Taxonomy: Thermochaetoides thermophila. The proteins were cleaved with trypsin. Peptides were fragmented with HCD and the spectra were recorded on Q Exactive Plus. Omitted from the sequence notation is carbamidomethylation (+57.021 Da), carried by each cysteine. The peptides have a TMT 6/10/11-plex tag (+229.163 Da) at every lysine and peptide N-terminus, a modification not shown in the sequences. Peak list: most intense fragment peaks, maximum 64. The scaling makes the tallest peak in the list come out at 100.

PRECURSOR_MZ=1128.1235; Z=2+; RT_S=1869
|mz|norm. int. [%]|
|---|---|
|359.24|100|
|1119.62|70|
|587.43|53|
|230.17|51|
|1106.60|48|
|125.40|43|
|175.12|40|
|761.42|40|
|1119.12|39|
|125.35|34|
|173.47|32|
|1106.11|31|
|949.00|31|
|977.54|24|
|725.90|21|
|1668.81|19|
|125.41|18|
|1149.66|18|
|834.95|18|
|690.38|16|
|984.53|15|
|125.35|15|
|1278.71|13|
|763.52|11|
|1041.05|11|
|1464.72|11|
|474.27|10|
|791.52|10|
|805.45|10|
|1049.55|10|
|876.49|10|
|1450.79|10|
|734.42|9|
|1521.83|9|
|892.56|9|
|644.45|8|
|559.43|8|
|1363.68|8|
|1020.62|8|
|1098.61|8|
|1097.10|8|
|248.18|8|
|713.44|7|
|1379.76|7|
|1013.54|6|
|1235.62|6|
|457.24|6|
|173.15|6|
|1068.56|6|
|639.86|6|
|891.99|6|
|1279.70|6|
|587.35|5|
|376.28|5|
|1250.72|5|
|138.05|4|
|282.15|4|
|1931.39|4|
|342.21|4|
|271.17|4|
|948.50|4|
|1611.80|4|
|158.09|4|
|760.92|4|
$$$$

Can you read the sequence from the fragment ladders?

The precursor has m/z 1128.1235 and charge 2+, which gives a neutral mass of 2254.232 Da.

y ladder from the C-terminus, baseline water + proton = 19.018:
y1 175.12: +156.10 = R
y3 359.24: +184.12 = a mass that would fit A + L/I
y4 474.27: +115.03 = D
y5 587.35: +113.08 = L/I
y6 734.42: +147.07 = F
y7 805.45: +71.03 = A
y8 876.49: +71.04 = A
y9 977.54: +101.05 = T
y11 1235.62: +258.08 = a gap consistent with E + E
y12 1363.68: +128.06 = Q
y13 1464.72: +101.04 = T
y14 1611.80: +147.08 = F
y15 1668.81: +57.01 = G
Final y -> MH+: 586.43 = K(+229.16) with the terminal +229.16

b series, reading in from the N-terminus, initial value a proton (1.007):
b1 587.43: +586.42 = K(+229.16) with the terminal +229.16
b2 644.45: +57.02 = G
b3 791.52: +147.07 = F
b4 892.56: +101.04 = T
b5 1020.62: +128.06 = Q
b6 1149.66: +129.04 = E
b7 1278.71: +129.05 = E
b8 1379.76: +101.05 = T
b9 1450.79: +71.03 = A
b10 1521.83: +71.04 = A

Together the steps give KGFTQEETAAFLD{184.12}R, with each open stretch written as its mass. L is written for L/I.

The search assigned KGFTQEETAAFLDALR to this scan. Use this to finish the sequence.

184.12: AL, 184.121 by calculation
Total: 2254.236 Da calculated, 2254.232 Da from the precursor.

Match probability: 0.99
Assigned peaks: y1 (175.12) | y3 (359.24) | y4 (474.27) | y5 (587.35) | y6 (734.42) | y7 (805.45) | y8 (876.49) | y9 (977.54) | y11 (1235.62) | y12 (1363.68) | y13 (1464.72) | y14 (1611.80) | y15 (1668.81) | b1 (587.43) | b2 (644.45) | b3 (791.52) | b4 (892.56) | b5 (1020.62) | b6 (1149.66) | b7 (1278.71) | b8 (1379.76) | b8++ (690.38) | b9 (1450.79) | b9++ (725.90) | b10 (1521.83) | b10++ (761.42) | b11++ (834.95) | b13++ (949.00) | b14++ (984.53) | y1-NH3 (158.09) | y2-NH3 (271.17) | y3-NH3 (342.21) | y4-NH3 (457.24) | a1 (559.43) | a3 (763.52) | a7 (1250.72) | prec-H2O++ (1119.12) | prec-NH3++ (1119.62) | intact tag (230.17)